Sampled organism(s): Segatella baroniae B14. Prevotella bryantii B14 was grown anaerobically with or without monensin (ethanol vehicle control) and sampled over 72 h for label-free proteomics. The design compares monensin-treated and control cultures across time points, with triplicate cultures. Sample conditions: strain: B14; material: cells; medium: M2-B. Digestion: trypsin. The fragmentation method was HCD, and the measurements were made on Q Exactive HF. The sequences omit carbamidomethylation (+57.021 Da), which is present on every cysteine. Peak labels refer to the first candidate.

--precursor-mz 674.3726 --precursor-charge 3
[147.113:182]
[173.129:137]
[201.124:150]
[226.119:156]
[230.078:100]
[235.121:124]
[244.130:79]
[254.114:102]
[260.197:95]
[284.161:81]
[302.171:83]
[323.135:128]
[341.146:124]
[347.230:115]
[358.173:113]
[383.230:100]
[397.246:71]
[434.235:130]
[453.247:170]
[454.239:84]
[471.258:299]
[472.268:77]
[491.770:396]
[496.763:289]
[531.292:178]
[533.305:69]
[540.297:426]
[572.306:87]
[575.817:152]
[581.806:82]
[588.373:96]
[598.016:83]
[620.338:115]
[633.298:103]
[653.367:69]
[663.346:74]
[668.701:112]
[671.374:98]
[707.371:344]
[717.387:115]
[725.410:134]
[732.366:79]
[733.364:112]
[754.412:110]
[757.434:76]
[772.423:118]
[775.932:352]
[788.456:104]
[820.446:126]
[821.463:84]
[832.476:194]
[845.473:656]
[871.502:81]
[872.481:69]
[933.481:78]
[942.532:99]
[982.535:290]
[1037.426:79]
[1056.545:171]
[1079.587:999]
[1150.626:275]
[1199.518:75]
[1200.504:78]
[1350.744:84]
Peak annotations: y_1 +K 147.11 | y_2 +I 260.20 | y_3 +S 347.23 | y_5 +LQ 588.37 | y_7 +AE 788.46 | y_8 +G 845.47 | y_9 +H 982.54 | y_9 2+ 491.77 | y_10 +P 1079.59 | y_10 2+ 540.30 | y_11 +A 1150.63 | y_11 2+ 575.82 | y_13 +TV 1350.74 | y_14 2+ +V 725.41 | y_15 2+ +T 775.93 | y_16 2+ +L 832.48 | y_17 3+ +K 598.02 | b_2 +ND 230.08 | b_3 +K 358.17 | b_4 +L 471.26 | b_5 +T 572.31 | b_6 +V 671.37 | b_7 +T 772.42 | b_9 +VA 942.53 | y_10-H2O 2+ 531.29 | b_3-NH3 341.15 | b_4-H2O 453.25 | b_6-H2O 653.37 | b_7-H2O 754.41 | prec-NH3 3+ 668.70 | internal-TV-CO 173.13 | internal-TV 201.12 | internal-PH 235.12 | internal-DK 244.13 | internal-TVT-H2O 284.16 | internal-TVT 302.17
Top hit: NDKLTVTVAPHGAELQSIK
Probability: 0.99
Theoretical neutral mass: 2020.0953 Da
Backbone bonds with an ion: 15 of 18
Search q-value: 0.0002
From protein: Aldose 1-epimerase family protein (PBR_1776, D8DW65)
Location: 6-24
Measured neutral mass: 2020.096 Da